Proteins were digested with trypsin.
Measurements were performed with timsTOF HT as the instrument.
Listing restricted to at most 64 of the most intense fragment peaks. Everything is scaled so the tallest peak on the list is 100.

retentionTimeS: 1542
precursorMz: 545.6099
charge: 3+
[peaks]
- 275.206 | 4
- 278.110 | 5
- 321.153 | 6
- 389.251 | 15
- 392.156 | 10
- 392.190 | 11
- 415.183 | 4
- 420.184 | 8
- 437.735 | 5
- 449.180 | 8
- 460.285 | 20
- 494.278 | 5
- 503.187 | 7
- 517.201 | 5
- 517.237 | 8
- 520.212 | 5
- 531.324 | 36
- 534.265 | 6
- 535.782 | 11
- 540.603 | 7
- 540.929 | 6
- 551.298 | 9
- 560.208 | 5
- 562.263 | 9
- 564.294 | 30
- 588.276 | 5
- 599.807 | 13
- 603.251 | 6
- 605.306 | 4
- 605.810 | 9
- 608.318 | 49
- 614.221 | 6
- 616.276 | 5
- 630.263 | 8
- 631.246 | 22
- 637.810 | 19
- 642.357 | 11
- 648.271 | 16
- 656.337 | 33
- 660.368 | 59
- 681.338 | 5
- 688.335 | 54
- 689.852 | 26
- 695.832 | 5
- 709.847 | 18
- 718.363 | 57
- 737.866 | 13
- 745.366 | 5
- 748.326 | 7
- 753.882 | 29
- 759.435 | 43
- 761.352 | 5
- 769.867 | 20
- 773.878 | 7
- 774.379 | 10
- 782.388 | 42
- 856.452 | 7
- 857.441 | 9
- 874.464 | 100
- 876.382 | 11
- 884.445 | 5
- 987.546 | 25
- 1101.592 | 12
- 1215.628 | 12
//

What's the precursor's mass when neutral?
A neutral mass of 1633.808 Da follows from (m/z − 1.00728) × 3.

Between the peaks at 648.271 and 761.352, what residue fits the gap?
A gap of 113.081 fits leucine or isoleucine (L/I), residue mass 113.084.

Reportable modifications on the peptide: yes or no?
Negative.

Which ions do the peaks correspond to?
874.464 [y8+], 660.368 [y6+], 718.363 [y13++], 608.318 [y11++], 759.435 [y7+], 782.388 [y15++], 531.324 [y5+], 753.882 [y14++], 689.852 [y12++], 987.546 [y9+], 631.246 [b7-NH3+], 460.285 [y4+], 709.847 [y13-NH3++], 648.271 [b7+], 389.251 [y3+], 599.807 [y11-NH3++], 1215.628 [y11+], 1101.592 [y10+], 876.382 [b9+], 392.190 [a5+], 642.357 [y6-H2O+], 392.156 [internal YNN], 774.379 [y15-NH3++ isotope], 551.298 [y10++], 857.441 [y8-NH3+], 420.184 [b5+], 449.180 [internal GYNN], 630.263 [b7-H2O+], 773.878 [y15-NH3++], 856.452 [y8-H2O+], 437.735 [y8++], 745.366 [y14-NH3++], 517.201 [b6-NH3+], 681.338 [y12-NH3++], 494.278 [y9++], 761.352 [b8+], 275.206 [y2+], 415.183 [internal DVEA]

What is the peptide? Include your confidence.
AGAGYNNIDVEAANKK, 99%

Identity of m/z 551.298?
The ion at m/z 551.298 is y10++, corresponding to the last 10 residues (NIDVEAANKK), charge 2+.

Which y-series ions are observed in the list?
y2, y3, y4, y5, y6, y7, y8, y9, y10, y11, y12, y13, y14 and y15.